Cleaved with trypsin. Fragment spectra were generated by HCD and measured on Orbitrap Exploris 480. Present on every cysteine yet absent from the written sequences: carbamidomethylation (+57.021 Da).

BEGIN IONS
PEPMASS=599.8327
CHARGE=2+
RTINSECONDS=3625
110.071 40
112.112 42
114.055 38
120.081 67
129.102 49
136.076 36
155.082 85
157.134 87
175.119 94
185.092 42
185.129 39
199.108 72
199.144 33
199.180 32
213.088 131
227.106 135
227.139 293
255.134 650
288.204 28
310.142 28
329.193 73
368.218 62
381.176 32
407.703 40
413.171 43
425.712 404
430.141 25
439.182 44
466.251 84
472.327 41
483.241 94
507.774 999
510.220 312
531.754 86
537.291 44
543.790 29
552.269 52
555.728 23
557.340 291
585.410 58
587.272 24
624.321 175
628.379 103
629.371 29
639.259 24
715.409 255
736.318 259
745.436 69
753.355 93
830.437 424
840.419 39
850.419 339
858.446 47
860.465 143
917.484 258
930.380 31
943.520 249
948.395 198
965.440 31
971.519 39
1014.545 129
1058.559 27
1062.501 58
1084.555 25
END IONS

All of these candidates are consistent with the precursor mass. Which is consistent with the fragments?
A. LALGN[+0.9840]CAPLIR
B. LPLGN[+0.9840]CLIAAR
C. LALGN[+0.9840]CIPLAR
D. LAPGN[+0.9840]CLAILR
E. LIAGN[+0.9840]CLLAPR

The answer is D, LAPGN[+0.9840]CLAILR. Matched fragment ions of the b and y series: 5 for A, 1 for B, 5 for C, 10 for D and 1 for E.

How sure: 99%
Ion assignments:
y1 175.119
y2 288.204
y4 472.327
y5 585.410
y6 745.436
y7 860.465
y8 917.484
y9 1014.545
y9++ 507.774
b2 185.129
a2 157.134
internal-PGN[+0.9840]C 430.141